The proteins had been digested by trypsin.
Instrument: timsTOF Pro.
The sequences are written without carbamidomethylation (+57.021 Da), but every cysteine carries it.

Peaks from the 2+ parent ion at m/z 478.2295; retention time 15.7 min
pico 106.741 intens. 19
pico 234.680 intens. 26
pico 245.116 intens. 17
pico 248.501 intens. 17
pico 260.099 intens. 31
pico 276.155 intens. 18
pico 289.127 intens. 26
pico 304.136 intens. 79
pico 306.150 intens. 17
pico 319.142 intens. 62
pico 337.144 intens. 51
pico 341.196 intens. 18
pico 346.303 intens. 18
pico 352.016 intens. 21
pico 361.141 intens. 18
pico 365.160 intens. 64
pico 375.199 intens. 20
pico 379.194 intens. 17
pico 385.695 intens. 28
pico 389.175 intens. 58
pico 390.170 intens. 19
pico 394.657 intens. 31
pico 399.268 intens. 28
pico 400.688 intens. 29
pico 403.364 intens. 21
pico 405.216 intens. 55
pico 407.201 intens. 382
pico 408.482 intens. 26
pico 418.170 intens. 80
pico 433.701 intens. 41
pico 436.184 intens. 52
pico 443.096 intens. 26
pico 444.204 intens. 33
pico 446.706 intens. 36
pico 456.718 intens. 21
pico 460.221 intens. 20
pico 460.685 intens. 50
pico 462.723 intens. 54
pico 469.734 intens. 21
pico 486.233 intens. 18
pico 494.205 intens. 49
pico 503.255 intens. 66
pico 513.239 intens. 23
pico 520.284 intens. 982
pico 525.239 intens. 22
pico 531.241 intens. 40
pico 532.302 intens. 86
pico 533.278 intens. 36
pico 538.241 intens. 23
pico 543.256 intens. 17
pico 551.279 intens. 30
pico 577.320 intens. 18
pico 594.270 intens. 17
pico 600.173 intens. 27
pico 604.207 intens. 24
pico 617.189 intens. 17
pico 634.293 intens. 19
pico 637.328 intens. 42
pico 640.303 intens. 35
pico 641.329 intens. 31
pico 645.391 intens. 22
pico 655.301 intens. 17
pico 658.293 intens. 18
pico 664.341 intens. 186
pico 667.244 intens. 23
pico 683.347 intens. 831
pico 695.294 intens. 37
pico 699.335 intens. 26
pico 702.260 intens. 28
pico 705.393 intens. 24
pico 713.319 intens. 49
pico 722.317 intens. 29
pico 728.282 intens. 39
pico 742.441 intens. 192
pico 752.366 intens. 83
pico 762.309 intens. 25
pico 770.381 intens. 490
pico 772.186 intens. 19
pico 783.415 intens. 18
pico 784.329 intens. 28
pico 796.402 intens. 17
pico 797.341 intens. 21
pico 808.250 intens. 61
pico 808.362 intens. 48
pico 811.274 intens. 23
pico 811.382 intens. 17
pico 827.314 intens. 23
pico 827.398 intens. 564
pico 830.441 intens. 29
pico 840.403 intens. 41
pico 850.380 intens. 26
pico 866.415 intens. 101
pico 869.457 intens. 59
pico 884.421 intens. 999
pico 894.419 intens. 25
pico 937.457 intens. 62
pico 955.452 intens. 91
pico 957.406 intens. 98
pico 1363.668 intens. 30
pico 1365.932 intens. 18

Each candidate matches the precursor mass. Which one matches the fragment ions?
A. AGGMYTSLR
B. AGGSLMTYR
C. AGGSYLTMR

Result: C, AGGSYLTMR. How many b and y ions match? 4 for A, 5 for B and 8 for C.

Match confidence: 99%
Fragment matches: 289.127 (y2-NH3) | 385.695 (y6++) | 390.170 (y3-NH3) | 407.201 (y3) | 418.170 (b5-H2O) | 433.701 (y8-H2O++) | 436.184 (b5) | 503.255 (y4-NH3) | 520.284 (y4) | 531.241 (b6-H2O) | 683.347 (y5) | 752.366 (y6-H2O) | 770.381 (y6) | 827.398 (y7) | 866.415 (y8-H2O) | 884.421 (y8) | 955.452 (precursor)